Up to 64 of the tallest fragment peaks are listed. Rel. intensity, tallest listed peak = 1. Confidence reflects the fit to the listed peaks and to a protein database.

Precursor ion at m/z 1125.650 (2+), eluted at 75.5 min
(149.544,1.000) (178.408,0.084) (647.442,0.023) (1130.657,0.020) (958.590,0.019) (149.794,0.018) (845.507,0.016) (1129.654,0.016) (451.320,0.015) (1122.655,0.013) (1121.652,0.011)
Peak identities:
451.320 y1
647.442 y3
1129.654 y8
845.507 b5
958.590 b6
1121.652 b7
1122.655 b7 isotope
1130.657 y8 isotope
Proposed peptide: [+304.2071]-ELINALYPEGQAPVK[+304.2071] - good
Chemical formula: C91[13C]14H170N20[15N]4O29 | Calculated monoisotopic mass: 2249.2917 Da | Intensity explained: 11% | Taxon: Homo sapiens | Cleavage: one end was not made by the enzyme | Order not shown by the fragments: E1-A5, P8-A12, P13-V14

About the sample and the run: Sample organism: Homo sapiens. Sample details: strain: HCT116; material: cell lysate; extract: soluble fraction after 48-58 °C heat gradient; multiplexed treatments: water control, O-acetyl-ADP-ribose, ADP-ribose, nicotinamide, NAD, AMP (1 mM each). Cleavage enzyme: trypsin. Spectra from Orbitrap Fusion Lumos, fragmentation method HCD.